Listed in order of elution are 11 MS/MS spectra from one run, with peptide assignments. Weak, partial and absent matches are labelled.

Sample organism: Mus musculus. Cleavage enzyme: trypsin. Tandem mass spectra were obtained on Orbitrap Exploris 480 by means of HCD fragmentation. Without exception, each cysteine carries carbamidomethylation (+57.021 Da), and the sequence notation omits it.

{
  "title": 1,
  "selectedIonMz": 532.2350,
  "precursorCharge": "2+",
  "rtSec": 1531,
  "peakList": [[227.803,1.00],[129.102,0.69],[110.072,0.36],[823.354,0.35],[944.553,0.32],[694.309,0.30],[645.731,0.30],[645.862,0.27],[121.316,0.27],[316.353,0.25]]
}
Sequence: no confident match

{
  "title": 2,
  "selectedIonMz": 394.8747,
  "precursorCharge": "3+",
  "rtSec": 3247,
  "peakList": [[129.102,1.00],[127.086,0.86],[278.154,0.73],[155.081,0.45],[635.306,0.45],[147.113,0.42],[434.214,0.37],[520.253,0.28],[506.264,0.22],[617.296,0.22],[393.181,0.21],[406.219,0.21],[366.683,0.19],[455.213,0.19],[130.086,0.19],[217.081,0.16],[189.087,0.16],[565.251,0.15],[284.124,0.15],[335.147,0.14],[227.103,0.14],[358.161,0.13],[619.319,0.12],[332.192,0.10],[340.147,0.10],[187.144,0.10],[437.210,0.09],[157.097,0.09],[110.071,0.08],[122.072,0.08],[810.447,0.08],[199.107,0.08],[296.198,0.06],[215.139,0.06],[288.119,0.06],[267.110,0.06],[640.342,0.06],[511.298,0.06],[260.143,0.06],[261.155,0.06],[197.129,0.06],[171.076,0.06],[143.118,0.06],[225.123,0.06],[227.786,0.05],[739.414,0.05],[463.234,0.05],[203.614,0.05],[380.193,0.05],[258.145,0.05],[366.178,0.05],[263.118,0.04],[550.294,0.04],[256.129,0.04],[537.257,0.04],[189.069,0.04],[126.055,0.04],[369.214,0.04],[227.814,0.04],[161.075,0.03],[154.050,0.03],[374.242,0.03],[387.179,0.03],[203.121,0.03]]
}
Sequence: no peptide assigned

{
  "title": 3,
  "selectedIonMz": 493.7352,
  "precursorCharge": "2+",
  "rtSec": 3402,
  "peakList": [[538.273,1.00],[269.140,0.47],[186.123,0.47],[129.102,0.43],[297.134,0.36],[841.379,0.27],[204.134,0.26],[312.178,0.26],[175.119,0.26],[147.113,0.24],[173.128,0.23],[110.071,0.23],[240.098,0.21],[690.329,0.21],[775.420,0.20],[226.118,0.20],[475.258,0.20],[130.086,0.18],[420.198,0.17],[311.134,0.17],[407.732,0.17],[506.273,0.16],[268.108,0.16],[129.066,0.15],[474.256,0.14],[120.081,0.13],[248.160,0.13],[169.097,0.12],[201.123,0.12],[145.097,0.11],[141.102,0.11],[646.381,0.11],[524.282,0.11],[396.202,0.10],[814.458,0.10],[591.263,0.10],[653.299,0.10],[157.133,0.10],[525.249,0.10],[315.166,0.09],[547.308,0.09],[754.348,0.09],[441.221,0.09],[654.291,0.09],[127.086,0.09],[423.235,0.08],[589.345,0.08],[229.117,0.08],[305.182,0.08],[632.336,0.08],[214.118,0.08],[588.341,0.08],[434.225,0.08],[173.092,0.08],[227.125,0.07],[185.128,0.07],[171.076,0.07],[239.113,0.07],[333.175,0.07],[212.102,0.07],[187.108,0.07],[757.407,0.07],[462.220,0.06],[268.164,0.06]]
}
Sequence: none found
Several fragments fit a peptide of similar m/z: QQALTVSTDPEHR, 3+, precursor 494.58. Ions: y1+ 175.119, y2+ 312.178, y3+ 441.221, y4+ 538.273, y5+ 653.299, y6+ 754.348, y7+ 841.379

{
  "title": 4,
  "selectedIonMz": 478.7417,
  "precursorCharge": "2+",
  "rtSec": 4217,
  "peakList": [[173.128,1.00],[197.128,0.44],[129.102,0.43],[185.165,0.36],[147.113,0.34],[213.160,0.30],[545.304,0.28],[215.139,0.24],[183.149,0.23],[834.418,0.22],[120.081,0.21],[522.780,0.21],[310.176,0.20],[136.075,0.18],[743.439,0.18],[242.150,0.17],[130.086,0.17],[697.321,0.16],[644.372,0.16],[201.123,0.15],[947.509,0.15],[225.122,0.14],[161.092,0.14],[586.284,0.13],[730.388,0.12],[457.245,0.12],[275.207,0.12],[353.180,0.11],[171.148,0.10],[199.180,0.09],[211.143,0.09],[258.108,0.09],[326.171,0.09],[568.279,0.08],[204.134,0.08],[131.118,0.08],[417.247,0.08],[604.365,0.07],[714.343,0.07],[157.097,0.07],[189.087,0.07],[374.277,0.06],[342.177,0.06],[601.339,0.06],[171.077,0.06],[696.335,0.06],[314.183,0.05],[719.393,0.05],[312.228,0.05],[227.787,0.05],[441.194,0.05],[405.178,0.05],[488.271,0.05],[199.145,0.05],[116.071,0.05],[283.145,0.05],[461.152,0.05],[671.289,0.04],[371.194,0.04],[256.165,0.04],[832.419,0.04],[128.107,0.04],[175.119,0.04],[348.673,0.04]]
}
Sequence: ELQEFYK
Estimated probability: 0.95
Modifications: none; Source protein: CD9 antigen (Cd9, P40240); Species: Mus musculus; Stretches of unproven order: E1-L2
Fragment matches:
120.081 F immonium
129.102 y1-H2O+
130.086 y1-NH3+
136.075 Y immonium
147.113 y1+
215.139 a2+
225.122 b2-H2O+
310.176 y2+
348.673 y5-H2O++
353.180 b3-H2O+
371.194 b3+
405.178 int QEF
457.245 y3+
568.279 y4-H2O+
586.284 y4+
696.335 y5-H2O+
697.321 y5-NH3+
714.343 y5+
Likely co-fragmented peptide: SLTSPLDDTEVKK, 3+, precursor 478.25. Ions: b2+ 201.123, y2+ 275.207, y3+ 374.277, y5+ 604.365, y6+ 719.393, y7+ 834.418, y8+ 947.509

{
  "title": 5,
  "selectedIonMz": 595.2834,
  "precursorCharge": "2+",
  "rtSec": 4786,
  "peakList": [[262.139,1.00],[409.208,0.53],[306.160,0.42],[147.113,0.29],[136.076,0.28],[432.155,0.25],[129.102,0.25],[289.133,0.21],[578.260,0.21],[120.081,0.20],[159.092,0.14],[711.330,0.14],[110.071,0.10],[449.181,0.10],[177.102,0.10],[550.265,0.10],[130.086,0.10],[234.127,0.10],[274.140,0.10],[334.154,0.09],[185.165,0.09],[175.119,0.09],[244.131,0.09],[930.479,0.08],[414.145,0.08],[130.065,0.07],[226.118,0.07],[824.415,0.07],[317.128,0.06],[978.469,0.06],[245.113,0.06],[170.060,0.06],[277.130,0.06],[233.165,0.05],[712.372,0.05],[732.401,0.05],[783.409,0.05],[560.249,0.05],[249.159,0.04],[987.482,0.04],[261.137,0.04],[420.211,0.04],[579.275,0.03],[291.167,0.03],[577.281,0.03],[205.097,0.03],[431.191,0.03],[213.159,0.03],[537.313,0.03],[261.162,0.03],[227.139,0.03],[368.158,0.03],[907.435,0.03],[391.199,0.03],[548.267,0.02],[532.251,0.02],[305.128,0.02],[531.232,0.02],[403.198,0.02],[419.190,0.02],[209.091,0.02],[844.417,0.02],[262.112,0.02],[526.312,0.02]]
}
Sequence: not identified

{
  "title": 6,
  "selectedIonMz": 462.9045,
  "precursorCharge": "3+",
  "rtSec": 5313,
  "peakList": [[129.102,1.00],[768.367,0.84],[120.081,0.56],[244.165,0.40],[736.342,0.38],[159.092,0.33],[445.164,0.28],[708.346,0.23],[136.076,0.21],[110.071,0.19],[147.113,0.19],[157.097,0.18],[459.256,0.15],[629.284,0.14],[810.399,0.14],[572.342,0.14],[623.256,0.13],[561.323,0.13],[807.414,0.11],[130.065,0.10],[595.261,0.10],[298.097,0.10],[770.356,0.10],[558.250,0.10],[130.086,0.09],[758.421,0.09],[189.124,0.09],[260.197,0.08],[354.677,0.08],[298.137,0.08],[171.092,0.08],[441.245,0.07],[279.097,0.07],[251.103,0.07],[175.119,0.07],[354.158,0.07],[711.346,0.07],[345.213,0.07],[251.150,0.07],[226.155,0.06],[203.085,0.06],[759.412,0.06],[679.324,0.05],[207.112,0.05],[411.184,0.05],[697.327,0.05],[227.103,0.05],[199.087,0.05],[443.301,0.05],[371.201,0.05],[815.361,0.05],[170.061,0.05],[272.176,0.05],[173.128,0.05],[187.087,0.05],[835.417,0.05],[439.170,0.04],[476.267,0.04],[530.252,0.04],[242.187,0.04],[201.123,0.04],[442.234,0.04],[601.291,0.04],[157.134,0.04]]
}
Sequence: unassigned

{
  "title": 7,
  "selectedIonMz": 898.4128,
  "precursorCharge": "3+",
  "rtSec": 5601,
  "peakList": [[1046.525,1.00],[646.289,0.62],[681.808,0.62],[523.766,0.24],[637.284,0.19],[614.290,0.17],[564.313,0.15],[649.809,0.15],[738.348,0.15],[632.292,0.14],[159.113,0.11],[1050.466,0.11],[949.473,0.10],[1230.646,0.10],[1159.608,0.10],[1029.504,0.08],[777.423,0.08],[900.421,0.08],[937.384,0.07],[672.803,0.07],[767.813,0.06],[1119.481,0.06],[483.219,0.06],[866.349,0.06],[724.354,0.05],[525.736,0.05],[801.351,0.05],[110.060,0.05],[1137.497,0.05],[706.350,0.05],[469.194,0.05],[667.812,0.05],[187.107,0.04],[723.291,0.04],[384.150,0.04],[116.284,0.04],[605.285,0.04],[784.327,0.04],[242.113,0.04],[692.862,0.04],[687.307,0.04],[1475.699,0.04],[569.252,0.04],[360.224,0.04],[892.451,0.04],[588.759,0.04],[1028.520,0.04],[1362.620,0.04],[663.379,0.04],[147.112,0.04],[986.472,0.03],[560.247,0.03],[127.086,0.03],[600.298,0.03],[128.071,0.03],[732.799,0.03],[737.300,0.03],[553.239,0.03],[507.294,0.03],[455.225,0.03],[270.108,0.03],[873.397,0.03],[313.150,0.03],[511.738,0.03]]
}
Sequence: no peptide assigned

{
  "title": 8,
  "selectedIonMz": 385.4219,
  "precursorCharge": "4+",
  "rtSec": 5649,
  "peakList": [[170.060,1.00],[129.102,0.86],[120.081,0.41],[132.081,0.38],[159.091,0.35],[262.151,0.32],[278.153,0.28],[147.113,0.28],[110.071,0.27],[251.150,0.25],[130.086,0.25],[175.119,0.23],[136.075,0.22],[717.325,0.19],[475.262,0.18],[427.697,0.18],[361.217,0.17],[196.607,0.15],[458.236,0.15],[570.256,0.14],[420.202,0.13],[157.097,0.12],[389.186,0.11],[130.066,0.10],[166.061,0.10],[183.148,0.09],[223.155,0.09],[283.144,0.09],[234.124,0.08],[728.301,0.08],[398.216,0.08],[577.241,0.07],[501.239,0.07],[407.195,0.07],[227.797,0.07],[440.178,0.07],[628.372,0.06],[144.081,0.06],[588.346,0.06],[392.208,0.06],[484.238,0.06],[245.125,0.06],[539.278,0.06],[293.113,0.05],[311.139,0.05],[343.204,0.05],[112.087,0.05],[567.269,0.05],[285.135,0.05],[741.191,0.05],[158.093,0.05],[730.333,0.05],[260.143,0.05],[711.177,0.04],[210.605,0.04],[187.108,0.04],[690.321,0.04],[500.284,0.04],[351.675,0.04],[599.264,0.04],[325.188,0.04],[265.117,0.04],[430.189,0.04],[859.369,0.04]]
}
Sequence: no confident match

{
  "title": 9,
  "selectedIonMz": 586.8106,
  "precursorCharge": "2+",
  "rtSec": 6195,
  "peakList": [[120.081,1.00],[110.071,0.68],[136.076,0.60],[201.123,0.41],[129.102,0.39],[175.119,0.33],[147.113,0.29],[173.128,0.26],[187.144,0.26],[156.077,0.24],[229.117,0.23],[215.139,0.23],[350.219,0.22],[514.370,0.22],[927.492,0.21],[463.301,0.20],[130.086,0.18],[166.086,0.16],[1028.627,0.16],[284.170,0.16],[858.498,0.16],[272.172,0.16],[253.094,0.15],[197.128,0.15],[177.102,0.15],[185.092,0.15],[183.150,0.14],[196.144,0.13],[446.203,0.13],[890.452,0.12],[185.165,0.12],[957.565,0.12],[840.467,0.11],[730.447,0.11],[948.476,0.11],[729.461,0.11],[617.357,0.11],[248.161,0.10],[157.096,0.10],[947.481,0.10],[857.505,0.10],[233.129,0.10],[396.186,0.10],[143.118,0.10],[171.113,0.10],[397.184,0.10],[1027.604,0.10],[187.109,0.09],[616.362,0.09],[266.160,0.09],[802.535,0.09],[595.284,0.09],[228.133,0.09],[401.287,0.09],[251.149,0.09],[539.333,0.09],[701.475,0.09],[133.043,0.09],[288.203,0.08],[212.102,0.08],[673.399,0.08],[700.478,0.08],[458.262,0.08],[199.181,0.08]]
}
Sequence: unassigned

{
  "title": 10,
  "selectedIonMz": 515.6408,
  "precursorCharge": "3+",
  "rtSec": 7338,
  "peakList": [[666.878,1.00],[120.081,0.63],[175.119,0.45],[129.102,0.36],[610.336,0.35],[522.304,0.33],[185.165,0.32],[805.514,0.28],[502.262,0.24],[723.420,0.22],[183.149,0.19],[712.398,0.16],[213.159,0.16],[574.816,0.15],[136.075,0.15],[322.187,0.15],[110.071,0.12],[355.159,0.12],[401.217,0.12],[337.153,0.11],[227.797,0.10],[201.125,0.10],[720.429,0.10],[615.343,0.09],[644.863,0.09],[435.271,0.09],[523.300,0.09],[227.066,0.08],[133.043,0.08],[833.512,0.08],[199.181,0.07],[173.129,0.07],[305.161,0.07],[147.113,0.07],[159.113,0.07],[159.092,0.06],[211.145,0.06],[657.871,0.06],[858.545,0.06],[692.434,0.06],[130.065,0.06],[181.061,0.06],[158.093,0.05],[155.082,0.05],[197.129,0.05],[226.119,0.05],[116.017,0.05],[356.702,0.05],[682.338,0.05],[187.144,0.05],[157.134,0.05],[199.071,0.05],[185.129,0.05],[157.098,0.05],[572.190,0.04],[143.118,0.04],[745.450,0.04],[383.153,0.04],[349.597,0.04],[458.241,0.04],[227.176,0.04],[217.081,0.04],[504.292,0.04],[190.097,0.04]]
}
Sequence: no reliable match

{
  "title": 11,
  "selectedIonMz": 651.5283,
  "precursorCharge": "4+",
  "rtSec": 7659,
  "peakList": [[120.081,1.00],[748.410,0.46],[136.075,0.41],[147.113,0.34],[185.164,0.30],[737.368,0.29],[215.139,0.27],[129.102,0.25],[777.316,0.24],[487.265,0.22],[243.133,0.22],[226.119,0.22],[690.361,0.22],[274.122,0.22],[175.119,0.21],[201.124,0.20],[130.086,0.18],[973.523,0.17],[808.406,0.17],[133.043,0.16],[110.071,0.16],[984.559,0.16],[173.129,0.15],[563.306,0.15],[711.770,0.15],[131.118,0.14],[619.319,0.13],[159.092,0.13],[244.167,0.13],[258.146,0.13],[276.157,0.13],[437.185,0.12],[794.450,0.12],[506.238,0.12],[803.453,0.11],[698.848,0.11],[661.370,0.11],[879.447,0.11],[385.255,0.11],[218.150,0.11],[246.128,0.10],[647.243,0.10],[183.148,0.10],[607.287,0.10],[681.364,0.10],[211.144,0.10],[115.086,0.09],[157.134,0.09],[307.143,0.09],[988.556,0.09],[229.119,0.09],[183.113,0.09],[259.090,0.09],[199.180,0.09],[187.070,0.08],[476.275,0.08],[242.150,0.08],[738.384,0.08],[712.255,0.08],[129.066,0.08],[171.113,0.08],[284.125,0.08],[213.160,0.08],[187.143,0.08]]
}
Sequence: unknown